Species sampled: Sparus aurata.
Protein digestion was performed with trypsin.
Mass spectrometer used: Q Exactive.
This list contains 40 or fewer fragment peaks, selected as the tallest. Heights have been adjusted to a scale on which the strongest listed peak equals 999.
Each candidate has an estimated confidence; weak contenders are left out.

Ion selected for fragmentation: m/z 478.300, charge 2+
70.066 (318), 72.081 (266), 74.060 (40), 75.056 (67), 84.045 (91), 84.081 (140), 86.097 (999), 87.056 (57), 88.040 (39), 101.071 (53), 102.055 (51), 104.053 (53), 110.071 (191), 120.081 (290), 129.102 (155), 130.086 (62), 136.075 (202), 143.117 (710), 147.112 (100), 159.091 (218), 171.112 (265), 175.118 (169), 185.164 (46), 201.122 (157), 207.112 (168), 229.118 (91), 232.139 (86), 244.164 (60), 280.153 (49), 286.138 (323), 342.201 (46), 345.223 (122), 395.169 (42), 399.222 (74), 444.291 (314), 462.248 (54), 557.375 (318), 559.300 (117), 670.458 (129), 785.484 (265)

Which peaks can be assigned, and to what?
{"y1 +R": 175.118, "y2 +G": 232.139, "y3 +I": 345.223, "y4 +V": 444.291, "y5 +L": 557.375, "y6 +L": 670.458, "y7 +D": 785.484, "b2 +GI": 171.112, "b3 +D": 286.138, "b4 +L": 399.222, "a2": 143.117, "int. ID-CO": 201.122, "int. ID": 229.118, "int. IDL": 342.201, "imm(V)": 72.081, "imm(L/I)": 86.097, "imm(D)": 88.040}

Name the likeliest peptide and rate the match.
1. GIDLLVIGR, probability 99%